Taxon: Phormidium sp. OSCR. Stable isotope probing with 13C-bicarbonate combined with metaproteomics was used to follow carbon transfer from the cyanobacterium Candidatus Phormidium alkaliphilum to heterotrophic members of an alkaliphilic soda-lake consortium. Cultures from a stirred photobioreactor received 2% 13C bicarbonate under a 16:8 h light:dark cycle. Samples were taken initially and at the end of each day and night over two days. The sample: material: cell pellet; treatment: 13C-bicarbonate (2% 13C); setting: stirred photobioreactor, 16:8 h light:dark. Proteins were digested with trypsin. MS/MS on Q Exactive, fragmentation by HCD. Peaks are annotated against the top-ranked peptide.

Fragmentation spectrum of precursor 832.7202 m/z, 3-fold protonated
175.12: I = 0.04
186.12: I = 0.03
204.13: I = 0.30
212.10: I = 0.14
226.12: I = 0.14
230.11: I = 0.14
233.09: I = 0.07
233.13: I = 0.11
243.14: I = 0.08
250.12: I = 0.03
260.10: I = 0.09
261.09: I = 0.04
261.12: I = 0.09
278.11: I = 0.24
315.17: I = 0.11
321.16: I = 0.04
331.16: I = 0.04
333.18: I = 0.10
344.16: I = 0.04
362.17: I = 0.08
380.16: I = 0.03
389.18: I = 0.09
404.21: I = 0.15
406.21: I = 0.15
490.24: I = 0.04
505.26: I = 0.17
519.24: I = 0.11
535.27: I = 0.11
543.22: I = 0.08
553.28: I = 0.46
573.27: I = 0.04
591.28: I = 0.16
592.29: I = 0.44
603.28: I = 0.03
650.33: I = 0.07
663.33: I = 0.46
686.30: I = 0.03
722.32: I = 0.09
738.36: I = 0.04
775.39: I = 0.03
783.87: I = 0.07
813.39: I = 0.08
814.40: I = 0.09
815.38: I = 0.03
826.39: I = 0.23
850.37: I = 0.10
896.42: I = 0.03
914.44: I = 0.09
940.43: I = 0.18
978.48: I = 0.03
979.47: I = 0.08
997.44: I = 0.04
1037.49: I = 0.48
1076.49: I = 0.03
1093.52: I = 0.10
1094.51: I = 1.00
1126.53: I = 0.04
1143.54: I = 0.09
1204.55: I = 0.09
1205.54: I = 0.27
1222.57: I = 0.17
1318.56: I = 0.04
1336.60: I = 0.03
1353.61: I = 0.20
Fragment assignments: y2 +GK (204.13), y3 +E (333.18), y4 +A (404.21), y5 +T (505.26), y6 +S (592.29), y7 +A (663.33), y8 +Y (826.39), y9 +N (940.43), y10 +P (1037.49), y10++ (519.24), y11 +G (1094.51), y12 +Q (1222.57), y13 +M (1353.61), b2 +YN (278.11), b3 +K (406.21), b4 +F (553.28), b5 +P (650.33), b6 +Y (813.39), b7 +T (914.44), b9 +TQ (1143.54), y2-H2O (186.12), y3-H2O (315.17), y11-H2O (1076.49), y12-H2O (1204.55), y12-NH3 (1205.54), y12-NH3++ (603.28), b2-H2O (260.10), b2-NH3 (261.09), b3-NH3 (389.18), b4-H2O (535.27), b7-H2O (896.42), b9-NH3 (1126.53), a2 (250.12), int(PN) (212.10), int(TQ) (230.11), int(PY-CO) (233.13), int(NK) (243.14), int(PY) (261.12), int(TTQ) (331.16), int(PYT-H2O) (344.16), int(PYT) (362.17), int(PYTTQ) (591.28), int(PYTTQM) (722.32)
Rank 1: YNKFPYTTQMQGPNYASTAEGK
Reliability: 99%
Modified residues: none | Chemical formula: C111H162N28O36S | Calculated mass: 2495.1427 Da | Share of listed intensity explained: 86% | Cleavages seen: 18 of 21 | Neutral mass: 2495.139 Da | Cleavage: one end was not made by the enzyme | Order not shown by the fragments: Y1-N2, T8-Q9, G21-K22